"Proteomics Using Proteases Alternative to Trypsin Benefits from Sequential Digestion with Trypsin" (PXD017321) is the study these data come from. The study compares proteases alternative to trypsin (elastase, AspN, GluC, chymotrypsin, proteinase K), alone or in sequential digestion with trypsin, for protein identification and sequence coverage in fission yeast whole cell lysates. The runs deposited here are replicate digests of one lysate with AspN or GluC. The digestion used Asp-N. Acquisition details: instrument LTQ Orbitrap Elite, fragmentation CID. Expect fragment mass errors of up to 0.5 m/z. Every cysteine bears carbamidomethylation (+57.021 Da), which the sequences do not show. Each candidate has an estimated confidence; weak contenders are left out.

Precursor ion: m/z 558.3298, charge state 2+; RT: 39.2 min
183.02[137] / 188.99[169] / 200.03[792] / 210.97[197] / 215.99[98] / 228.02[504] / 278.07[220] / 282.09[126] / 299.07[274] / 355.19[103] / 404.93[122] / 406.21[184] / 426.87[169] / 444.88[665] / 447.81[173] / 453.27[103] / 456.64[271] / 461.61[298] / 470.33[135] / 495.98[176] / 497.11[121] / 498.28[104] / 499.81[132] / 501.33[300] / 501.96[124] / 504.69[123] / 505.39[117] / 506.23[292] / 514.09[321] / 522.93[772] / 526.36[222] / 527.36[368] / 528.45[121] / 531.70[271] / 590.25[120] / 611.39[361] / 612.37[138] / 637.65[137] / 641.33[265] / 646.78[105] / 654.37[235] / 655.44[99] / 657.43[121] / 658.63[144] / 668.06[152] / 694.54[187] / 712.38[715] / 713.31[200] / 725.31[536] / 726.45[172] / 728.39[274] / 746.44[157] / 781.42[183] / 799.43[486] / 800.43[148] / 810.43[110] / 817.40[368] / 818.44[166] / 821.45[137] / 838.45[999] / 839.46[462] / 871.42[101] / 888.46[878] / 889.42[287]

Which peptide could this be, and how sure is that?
{"NLAARKAITSA": "99%"}

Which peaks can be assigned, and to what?
a2 (200.03); b2-NH3 (210.97); b2 (228.02); y3 (278.07); b3-NH3 (282.09); b3 (299.07); y9++ (444.88); y10++ (501.33); b5 (526.36); y6 (590.25); b6 (654.37); b6 isotope (655.44); b7 (725.31); b7 isotope (726.45); y7-H2O (728.39); y7 (746.44); y8 (817.40); y8 isotope (818.44); b8-NH3 (821.45); b8 (838.45); b8 isotope (839.46); y9-NH3 (871.42); y9 (888.46); y9 isotope (889.42)